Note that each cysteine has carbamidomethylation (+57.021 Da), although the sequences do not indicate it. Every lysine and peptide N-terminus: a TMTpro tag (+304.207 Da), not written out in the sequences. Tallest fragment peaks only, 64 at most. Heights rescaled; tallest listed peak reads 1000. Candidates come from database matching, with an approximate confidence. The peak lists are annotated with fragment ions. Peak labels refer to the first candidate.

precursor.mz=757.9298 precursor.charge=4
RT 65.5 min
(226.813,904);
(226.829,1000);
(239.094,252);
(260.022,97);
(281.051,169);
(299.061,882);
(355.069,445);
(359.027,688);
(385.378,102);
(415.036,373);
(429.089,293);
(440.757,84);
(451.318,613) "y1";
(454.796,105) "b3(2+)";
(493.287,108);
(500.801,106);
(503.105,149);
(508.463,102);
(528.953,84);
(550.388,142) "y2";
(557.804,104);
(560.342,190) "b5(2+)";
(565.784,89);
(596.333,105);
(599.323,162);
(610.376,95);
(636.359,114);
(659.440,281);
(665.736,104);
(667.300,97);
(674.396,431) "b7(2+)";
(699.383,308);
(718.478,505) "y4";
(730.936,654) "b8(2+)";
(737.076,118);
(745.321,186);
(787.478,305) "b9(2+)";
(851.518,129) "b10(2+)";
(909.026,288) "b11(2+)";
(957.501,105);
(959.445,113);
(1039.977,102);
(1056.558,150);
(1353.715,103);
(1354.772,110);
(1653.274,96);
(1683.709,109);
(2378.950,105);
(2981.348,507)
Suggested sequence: GNKPNVELIQDM(ox)M(ox)VTPAVK
Match probability: 99%
Precursor error: -0.6 ppm; Explained intensity: 27%; Bond coverage: 10 of 18; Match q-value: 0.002; Species: Bdellovibrio bacteriovorus; Precursor neutral mass: 3027.690 Da

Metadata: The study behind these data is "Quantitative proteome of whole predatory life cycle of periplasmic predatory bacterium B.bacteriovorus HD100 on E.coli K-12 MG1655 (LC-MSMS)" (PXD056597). Taxon: Bdellovibrio bacteriovorus HD100. Sample details: strain: HD100 and K-12 MG1655; material: cell pellet; genotype: wild type; medium: Ca/HEPES buffer. The proteins had been digested by trypsin. Analysis was carried out on Orbitrap Fusion Lumos.